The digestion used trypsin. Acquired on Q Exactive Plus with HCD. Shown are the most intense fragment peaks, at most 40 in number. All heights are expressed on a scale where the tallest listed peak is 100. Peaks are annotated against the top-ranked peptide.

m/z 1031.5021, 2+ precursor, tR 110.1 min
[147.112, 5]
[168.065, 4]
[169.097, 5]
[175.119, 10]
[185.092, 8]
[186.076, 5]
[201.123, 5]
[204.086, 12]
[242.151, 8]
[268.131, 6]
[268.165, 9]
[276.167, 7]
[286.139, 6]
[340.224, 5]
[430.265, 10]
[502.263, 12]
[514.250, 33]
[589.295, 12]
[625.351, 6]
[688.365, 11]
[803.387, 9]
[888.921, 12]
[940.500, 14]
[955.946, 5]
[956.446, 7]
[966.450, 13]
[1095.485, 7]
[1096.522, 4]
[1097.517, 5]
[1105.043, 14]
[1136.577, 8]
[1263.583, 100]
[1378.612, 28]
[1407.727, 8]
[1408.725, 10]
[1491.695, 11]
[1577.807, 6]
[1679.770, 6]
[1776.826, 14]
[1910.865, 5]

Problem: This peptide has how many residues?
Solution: Length: 19 residues.

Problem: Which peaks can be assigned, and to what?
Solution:
175.119 → y1 +R
276.167 → y2 +T
502.263 → y4 +PE
589.295 → y5 +S
688.365 → y6 +V
803.387 → y7 +D
966.450 → y8 +Y
1095.485 → y9 +E
1263.583 → y11 +PA
1378.612 → y12 +D
1491.695 → y13 +L
1679.770 → y15 +ST
1776.826 → y16 +P
888.921 → y16^2+
268.165 → b3-H2O
169.097 → int PA
185.092 → int PS
268.131 → int PST-H2O
286.139 → int PST
514.250 → int PSTLD

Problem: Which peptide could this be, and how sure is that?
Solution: ATLPSTLDPAEYDVSPETR (99%)

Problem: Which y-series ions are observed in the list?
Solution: y1, y2, y4, y5, y6, y7, y8, y9, y11, y12, y13, y15 and y16.